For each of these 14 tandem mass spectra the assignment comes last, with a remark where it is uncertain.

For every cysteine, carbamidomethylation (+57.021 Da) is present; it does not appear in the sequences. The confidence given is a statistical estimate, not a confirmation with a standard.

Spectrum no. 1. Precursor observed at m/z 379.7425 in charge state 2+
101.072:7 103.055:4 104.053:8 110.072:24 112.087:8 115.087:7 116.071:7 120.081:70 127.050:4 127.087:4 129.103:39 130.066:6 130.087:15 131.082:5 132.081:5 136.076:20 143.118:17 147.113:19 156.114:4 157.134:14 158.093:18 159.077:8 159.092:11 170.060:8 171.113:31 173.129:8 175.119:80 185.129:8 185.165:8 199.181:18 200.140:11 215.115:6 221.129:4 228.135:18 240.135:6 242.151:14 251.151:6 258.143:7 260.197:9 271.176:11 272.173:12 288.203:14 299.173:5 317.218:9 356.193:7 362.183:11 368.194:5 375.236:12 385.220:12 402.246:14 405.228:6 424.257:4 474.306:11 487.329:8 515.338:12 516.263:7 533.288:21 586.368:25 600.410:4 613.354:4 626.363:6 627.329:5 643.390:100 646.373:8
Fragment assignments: 147.113 -> y1; 260.197 -> y2; 317.218 -> y3; 487.329 -> y5; 600.410 -> y6; 159.077 -> b2; 129.103 -> y1-H2O; 130.087 -> y1-NH3; 424.257 -> b5-H2O; 131.082 -> a2
Sequences that fit:
#1 TGLAVGLK	0.80
#2 TGLLNLK	0.05
More than one peptide fits the precursor and some of the fragments.

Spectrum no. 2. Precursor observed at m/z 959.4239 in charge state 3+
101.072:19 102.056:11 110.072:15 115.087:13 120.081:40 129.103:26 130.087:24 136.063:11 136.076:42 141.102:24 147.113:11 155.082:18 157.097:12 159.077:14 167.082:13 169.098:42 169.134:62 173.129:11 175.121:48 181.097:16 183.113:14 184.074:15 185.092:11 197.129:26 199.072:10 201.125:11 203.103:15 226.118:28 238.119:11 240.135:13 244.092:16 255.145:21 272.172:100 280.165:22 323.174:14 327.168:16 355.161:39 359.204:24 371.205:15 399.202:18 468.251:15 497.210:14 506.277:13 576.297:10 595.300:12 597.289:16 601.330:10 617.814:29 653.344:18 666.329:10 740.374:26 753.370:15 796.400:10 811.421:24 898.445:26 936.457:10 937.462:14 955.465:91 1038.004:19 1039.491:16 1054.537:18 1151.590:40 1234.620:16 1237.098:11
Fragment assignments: 175.121 -> y1; 272.172 -> y2; 359.204 -> y3; 506.277 -> y4; 653.344 -> y5; 740.374 -> y6; 811.421 -> y7; 898.445 -> y8; 955.465 -> y9; 1054.537 -> y10; 1151.590 -> y11; 576.297 -> y11²⁺; 203.103 -> b2; 255.145 -> y2-NH3; 937.462 -> y9-H2O; 1234.620 -> y12-H3PO4; 617.814 -> y12-H3PO4²⁺; 185.092 -> b2-H2O; 129.103 -> internal-VG-CO; 141.102 -> internal-PA-CO; 157.097 -> internal-VG; 159.077 -> internal-GT; 169.098 -> internal-PA; 169.134 -> internal-PV-CO; 173.129 -> internal-TV-CO; 183.113 -> internal-TV-H2O; 197.129 -> internal-PV; 201.125 -> internal-TV; 226.118 -> internal-PAG; 327.168 -> internal-TPAG; 355.161 -> internal-PAGE; 597.289 -> internal-PAGELE; 102.056 -> immonium E; 120.081 -> immonium F
Sequences that fit:
#1 TTPAGELEEEDDGTVT[Phospho]PVGSASFFSPR	0.95
Error: +2.1 ppm; Bonds covered: 12 of 26

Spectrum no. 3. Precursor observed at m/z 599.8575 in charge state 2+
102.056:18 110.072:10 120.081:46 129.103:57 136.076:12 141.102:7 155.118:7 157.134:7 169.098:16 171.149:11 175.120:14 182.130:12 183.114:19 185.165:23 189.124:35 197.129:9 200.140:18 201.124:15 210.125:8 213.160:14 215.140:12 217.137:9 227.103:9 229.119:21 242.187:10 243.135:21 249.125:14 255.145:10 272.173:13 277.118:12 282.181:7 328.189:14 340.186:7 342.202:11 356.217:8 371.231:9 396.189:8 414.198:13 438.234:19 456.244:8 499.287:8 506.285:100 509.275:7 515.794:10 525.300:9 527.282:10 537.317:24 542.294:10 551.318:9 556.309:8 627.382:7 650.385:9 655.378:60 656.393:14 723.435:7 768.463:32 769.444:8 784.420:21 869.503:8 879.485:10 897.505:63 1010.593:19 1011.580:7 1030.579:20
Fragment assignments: 189.124 -> y2; 242.187 -> b2; 371.231 -> b3; 499.287 -> b5; 556.309 -> b6; 655.378 -> b7; 328.189 -> b7²⁺; 768.463 -> b8; 897.505 -> b9; 1010.593 -> b10; 627.382 -> a7; 342.202 -> internal-VIE; 356.217 -> internal-IEL; 102.056 -> immonium E
Sequences that fit:
#1 IKEAGGVIELVA	0.99
Error: +3.0 ppm; Bonds covered: 8 of 11

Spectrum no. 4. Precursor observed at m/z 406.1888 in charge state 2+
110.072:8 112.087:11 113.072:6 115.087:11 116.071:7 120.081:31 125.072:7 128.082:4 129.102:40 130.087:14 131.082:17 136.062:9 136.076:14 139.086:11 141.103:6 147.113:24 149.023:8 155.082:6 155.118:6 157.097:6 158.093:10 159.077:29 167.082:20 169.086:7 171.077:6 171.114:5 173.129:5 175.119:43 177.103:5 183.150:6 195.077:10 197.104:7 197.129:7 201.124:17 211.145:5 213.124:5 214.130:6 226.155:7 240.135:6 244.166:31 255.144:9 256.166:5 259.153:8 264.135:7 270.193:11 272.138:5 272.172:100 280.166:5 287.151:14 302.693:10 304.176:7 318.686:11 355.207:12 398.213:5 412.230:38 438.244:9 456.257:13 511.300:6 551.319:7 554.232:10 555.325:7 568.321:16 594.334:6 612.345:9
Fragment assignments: 147.113 -> y1; 226.155 -> b2; 129.102 -> y1-H2O; 130.087 -> y1-NH3; 201.124 -> y2-NH3
Sequences that fit:
#1 KPS[Phospho]SNAK	0.80
#2 KPSS[Phospho]NAK	0.05
#3 anything else	0.15
The site of the modification is ambiguous.

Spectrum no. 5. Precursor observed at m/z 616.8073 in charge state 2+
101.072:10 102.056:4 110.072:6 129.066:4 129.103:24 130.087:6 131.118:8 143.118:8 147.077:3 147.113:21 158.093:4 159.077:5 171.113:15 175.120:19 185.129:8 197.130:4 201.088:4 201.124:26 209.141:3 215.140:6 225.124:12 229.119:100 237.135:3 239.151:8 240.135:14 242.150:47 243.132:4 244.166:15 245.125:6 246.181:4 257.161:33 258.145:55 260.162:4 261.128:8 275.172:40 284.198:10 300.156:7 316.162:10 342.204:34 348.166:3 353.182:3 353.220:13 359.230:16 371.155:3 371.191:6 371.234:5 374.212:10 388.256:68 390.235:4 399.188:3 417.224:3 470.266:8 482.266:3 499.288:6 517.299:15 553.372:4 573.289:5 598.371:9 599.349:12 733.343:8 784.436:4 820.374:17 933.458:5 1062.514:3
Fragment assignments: 175.120 -> y1; 417.224 -> y3; 733.343 -> y6; 820.374 -> y7; 933.458 -> y8; 171.113 -> b2; 300.156 -> b3; 158.093 -> y1-NH3; 482.266 -> b5-H2O; 143.118 -> a2; 101.072 -> immonium Q; 102.056 -> immonium E
Sequences that fit:
#1 VAELSGCVNQR	0.90
Error: +1.7 ppm; Bonds covered: 6 of 10

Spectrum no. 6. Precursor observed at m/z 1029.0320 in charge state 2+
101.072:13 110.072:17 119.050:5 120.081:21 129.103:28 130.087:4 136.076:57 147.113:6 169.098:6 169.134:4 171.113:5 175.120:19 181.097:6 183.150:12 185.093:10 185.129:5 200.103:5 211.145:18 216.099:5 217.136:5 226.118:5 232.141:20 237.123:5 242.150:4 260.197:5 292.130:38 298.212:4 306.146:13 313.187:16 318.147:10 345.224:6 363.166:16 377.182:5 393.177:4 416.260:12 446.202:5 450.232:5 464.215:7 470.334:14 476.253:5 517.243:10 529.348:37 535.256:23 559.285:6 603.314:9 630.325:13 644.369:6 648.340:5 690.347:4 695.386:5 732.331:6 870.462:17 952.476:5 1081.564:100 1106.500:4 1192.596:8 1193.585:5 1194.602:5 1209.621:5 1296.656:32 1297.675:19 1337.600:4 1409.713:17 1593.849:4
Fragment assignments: 175.120 -> y1; 232.141 -> y2; 345.224 -> y3; 416.260 -> y4; 529.348 -> y5; 644.369 -> y6; 870.462 -> y8; 1081.564 -> y10; 1209.621 -> y11; 1296.656 -> y12; 1409.713 -> y13; 1593.849 -> y15; 464.215 -> b4; 535.256 -> b5; 648.340 -> b6; 1192.596 -> y11-NH3; 318.147 -> b3-H2O; 446.202 -> b4-H2O; 517.243 -> b5-H2O; 630.325 -> b6-H2O; 171.113 -> internal-IG; 185.129 -> internal-AL; 200.103 -> internal-QA; 216.099 -> internal-SQ; 226.118 -> internal-QP; 242.150 -> internal-AIG; 292.130 -> internal-YQ; 298.212 -> internal-ALL; 313.187 -> internal-QAL; 363.166 -> internal-YQA; 393.177 -> internal-TYQ; 476.253 -> internal-YQAL; 101.072 -> immonium Q; 136.076 -> immonium Y
Sequences that fit:
#1 ATYQALLSQPNPEDLAIGR	0.99
Error: -4.6 ppm; Bonds covered: 13 of 18

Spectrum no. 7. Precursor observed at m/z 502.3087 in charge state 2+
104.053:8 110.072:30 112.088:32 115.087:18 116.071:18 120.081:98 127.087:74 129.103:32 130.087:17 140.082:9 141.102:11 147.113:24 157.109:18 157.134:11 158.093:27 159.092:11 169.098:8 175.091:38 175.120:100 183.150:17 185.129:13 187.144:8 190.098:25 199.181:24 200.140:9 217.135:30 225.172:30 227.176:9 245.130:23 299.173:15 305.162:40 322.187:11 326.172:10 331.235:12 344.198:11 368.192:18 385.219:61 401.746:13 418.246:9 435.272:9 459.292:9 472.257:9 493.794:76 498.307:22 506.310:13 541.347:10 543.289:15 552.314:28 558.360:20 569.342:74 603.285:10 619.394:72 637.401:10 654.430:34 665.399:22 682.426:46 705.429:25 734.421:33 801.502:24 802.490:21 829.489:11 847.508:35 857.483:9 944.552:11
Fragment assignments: 175.120 -> y1; 322.187 -> y2; 435.272 -> y3; 506.310 -> y4; 619.394 -> y5; 734.421 -> y6; 847.508 -> y7; 385.219 -> b3; 498.307 -> b4; 569.342 -> b5; 682.426 -> b6; 829.489 -> b7; 157.109 -> y1-H2O; 158.093 -> y1-NH3; 305.162 -> y2-NH3; 418.246 -> y3-NH3; 368.192 -> b3-NH3; 552.314 -> b5-NH3; 665.399 -> b6-NH3; 541.347 -> a5; 654.430 -> a6; 801.502 -> a7; 493.794 -> precursor-NH3²⁺; 157.134 -> internal-IA-CO; 185.129 -> internal-IA; 112.088 -> immonium R-NH3; 120.081 -> immonium F
Sequences that fit:
#1 RLDIAIFR	0.99
Error: +5.4 ppm; Bonds covered: 7 of 7

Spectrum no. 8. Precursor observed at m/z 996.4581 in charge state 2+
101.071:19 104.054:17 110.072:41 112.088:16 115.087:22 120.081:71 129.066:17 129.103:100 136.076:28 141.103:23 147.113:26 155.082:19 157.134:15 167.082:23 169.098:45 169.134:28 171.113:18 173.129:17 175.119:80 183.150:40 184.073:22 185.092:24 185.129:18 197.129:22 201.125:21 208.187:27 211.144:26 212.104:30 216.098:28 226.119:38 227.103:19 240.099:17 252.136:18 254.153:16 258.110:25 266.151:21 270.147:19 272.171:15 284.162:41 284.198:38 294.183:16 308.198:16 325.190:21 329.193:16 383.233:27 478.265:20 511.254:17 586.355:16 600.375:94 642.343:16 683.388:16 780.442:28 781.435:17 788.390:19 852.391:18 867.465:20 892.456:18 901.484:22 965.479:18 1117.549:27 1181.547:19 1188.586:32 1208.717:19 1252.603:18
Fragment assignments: 175.119 -> y1; 852.391 -> y8; 965.479 -> y9; 1181.547 -> y11; 1252.603 -> y12; 788.390 -> y8-CH4SO; 1117.549 -> y11-CH4SO; 1188.586 -> y12-CH4SO; 258.110 -> b3-H3PO4; 642.343 -> b7-H3PO4; 104.054 -> immonium M; 112.088 -> immonium R-NH3
Sequences that fit:
#1 S[Phospho]STLSALASELGSDAM[Oxidation]SIR	0.45
#2 SSTLS[Phospho]ALASELGSDAM[Oxidation]SIR	0.35
#3 SST[Phospho]LSALASELGSDAM[Oxidation]SIR	0.05
#4 anything else	0.15
The site of the modification is ambiguous.

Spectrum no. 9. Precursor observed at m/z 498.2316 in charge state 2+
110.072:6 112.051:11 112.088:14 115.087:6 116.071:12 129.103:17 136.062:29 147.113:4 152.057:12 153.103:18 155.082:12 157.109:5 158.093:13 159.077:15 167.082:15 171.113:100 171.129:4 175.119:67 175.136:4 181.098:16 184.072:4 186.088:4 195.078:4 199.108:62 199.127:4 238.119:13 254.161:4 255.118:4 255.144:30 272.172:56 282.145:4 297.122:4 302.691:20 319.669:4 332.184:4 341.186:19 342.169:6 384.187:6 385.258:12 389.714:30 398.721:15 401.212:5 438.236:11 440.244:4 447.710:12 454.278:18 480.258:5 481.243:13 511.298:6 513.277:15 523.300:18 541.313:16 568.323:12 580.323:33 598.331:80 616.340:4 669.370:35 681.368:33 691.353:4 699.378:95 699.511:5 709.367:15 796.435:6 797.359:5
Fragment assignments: 175.119 -> y1; 272.172 -> y2; 385.258 -> y3; 797.359 -> y7; 447.710 -> y8²⁺; 199.108 -> b2; 157.109 -> y1-H2O; 158.093 -> y1-NH3; 254.161 -> y2-H2O; 255.144 -> y2-NH3; 454.278 -> y4-H3PO4; 541.313 -> y5-H3PO4; 598.331 -> y6-H3PO4; 699.378 -> y7-H3PO4; 796.435 -> y8-H3PO4; 398.721 -> y8-H3PO4²⁺; 181.098 -> b2-H2O; 282.145 -> b3-H2O; 171.113 -> a2; 159.077 -> internal-TG; 112.088 -> immonium R-NH3
Sequences that fit:
#1 TPTGSS[Phospho]LPR	0.80
#2 TPTGS[Phospho]SLPR	0.15
The site of the modification is ambiguous.

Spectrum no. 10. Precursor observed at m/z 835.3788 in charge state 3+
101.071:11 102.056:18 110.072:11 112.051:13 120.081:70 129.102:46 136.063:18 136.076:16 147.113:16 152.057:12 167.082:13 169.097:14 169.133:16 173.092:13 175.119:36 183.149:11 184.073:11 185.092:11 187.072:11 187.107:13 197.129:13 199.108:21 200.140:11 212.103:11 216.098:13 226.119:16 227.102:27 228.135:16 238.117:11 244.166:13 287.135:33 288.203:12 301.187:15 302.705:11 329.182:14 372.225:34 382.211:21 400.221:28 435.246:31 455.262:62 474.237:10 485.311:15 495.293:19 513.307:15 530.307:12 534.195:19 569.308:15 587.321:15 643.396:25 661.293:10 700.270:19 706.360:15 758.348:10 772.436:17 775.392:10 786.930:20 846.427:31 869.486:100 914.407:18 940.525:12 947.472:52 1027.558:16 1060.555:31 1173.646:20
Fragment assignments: 175.119 -> y1; 288.203 -> y2; 530.307 -> y4; 643.396 -> y5; 772.436 -> y6; 869.486 -> y7; 435.246 -> y7²⁺; 940.525 -> y8; 1027.558 -> y9; 199.108 -> b2; 534.195 -> b5; 914.407 -> b9; 700.270 -> b7-H2O; 101.071 -> immonium Q; 102.056 -> immonium E; 120.081 -> immonium F
Sequences that fit:
#1 TPS[Phospho]PAPSPVFDDGESAPELNQLR	0.80
#2 TPSPAPS[Phospho]PVFDDGESAPELNQLR	0.10
The site of the modification is ambiguous.

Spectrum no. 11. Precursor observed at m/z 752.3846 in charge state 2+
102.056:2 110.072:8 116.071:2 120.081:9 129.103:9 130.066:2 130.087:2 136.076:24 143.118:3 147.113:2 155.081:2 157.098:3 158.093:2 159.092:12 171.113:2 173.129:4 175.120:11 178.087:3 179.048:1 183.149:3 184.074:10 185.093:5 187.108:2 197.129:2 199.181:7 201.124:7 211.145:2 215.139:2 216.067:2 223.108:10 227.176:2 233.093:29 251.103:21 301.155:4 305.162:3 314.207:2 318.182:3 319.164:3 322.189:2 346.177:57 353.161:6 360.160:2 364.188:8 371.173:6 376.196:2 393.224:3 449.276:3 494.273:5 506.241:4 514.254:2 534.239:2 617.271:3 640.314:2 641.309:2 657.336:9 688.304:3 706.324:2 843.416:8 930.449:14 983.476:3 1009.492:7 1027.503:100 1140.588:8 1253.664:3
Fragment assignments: 175.120 -> y1; 322.189 -> y2; 393.224 -> y3; 494.273 -> y4; 657.336 -> y5; 843.416 -> y6; 930.449 -> y7; 1027.503 -> y8; 514.254 -> y8²⁺; 1140.588 -> y9; 1253.664 -> y10; 251.103 -> b2; 364.188 -> b3; 158.093 -> y1-NH3; 305.162 -> y2-NH3; 376.196 -> y3-NH3; 640.314 -> y5-NH3; 1009.492 -> y8-H2O; 233.093 -> b2-H2O; 346.177 -> b3-H2O; 223.108 -> a2; 157.098 -> internal-PS-CO; 173.129 -> internal-SL-CO; 183.149 -> internal-LP-CO; 185.093 -> internal-PS; 199.181 -> internal-LL-CO; 201.124 -> internal-SL; 211.145 -> internal-LP; 227.176 -> internal-LL; 314.207 -> internal-SLL; 353.161 -> internal-PSW-H2O; 371.173 -> internal-PSW; 534.239 -> internal-PSWY; 706.324 -> internal-PSWYTA; 120.081 -> immonium F; 136.076 -> immonium Y; 159.092 -> immonium W
Sequences that fit:
#1 YSLLPSWYTAFR	0.99
Error: -0.8 ppm; Bonds covered: 10 of 11

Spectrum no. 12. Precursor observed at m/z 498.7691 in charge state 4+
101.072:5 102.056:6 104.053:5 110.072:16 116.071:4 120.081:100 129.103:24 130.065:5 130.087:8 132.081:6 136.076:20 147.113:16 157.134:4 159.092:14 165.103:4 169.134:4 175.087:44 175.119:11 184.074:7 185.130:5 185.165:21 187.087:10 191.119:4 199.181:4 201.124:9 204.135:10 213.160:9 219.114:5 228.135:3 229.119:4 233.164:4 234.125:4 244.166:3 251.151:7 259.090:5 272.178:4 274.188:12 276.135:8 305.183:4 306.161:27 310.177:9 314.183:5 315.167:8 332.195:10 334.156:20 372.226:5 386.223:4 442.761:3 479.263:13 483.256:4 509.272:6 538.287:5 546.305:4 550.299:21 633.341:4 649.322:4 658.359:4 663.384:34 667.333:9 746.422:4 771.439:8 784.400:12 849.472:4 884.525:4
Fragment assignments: 147.113 -> y1; 310.177 -> y2; 538.287 -> y4; 667.333 -> y5; 129.103 -> b2²⁺; 658.359 -> b6; 771.439 -> b7; 386.223 -> b7²⁺; 884.525 -> b8; 442.761 -> b8²⁺; 663.384 -> b12²⁺; 130.087 -> y1-NH3; 649.322 -> y5-H2O; 228.135 -> b4-H2O²⁺; 102.056 -> immonium E; 136.076 -> immonium Y
Sequences that fit:
#1 KKSEANILVNDLEEVYK	0.99
Error: -5.1 ppm; Bonds covered: 8 of 16

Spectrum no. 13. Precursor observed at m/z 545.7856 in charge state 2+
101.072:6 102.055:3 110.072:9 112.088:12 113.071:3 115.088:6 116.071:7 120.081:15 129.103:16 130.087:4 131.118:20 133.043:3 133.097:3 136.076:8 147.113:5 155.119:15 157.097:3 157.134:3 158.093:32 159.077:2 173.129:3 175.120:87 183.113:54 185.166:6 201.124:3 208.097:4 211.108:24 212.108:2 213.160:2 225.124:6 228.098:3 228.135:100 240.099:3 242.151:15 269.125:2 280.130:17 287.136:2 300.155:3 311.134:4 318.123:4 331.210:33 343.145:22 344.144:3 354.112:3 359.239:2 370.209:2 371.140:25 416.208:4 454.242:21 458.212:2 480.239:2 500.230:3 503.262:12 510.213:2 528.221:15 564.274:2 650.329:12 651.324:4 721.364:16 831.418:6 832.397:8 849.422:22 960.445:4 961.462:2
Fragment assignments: 175.120 -> y1; 331.210 -> y3; 503.262 -> y5; 650.329 -> y6; 721.364 -> y7; 849.422 -> y8; 242.151 -> b2; 370.209 -> b3; 158.093 -> y1-NH3; 831.418 -> y8-H2O; 832.397 -> y8-NH3; 416.208 -> y8-H2O²⁺; 960.445 -> y9-NH3; 480.239 -> y9-H2O²⁺; 225.124 -> b2-NH3; 101.072 -> immonium Q; 112.088 -> immonium R-NH3; 120.081 -> immonium F
Sequences that fit:
#1 LQQAFGDGVR	0.99
Error: -0.1 ppm; Bonds covered: 6 of 9

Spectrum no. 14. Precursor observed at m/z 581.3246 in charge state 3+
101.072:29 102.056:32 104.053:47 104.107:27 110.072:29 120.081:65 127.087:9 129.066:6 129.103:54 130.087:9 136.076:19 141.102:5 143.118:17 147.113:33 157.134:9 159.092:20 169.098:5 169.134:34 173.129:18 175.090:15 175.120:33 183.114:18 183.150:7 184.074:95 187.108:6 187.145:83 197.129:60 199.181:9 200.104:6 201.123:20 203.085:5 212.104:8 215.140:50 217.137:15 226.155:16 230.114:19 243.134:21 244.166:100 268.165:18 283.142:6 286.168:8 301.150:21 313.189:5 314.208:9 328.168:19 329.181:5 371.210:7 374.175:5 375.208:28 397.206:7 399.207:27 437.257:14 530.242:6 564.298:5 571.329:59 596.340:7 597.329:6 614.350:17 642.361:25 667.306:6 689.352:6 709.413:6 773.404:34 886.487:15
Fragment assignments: 147.113 -> y1; 244.166 -> y2; 375.208 -> y3; 571.329 -> y5; 286.168 -> y5²⁺; 642.361 -> y6; 773.404 -> y7; 886.487 -> y8; 215.140 -> b2; 314.208 -> b3; 614.350 -> b6; 129.103 -> y1-H2O; 130.087 -> y1-NH3; 226.155 -> y2-H2O; 197.129 -> b2-H2O; 596.340 -> b6-H2O; 597.329 -> b6-NH3; 709.413 -> b7-H2O; 187.145 -> a2; 141.102 -> internal-AP-CO; 169.098 -> internal-AP; 173.129 -> internal-VT-CO; 175.090 -> internal-MA-CO; 183.114 -> internal-VT-H2O; 200.104 -> internal-QA; 201.123 -> internal-VT; 203.085 -> internal-MA; 212.104 -> internal-TQ-H2O; 230.114 -> internal-TQ; 243.134 -> internal-LE; 268.165 -> internal-APV; 283.142 -> internal-TQA-H2O; 301.150 -> internal-TQA; 313.189 -> internal-QAL; 328.168 -> internal-PVM; 329.181 -> internal-VTQ; 374.175 -> internal-ELM; 399.207 -> internal-MAPV; 101.072 -> immonium Q; 102.056 -> immonium E; 104.053 -> immonium M
Sequences that fit:
#1 TLVTQALELMAPVMPK	0.99
Error: +0.1 ppm; Bonds covered: 10 of 15

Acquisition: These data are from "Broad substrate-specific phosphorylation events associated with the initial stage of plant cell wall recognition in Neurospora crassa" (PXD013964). The sample was sourced from Neurospora crassa. Mycelia lysed, reduced, alkylated, trypsin digested, C18 desalted; 200 µg peptides enriched for phosphopeptides by Fe3+-NTA IMAC; label-free LC-MS/MS on Q Exactive (HF) for global and phospho-proteome. Digested with trypsin.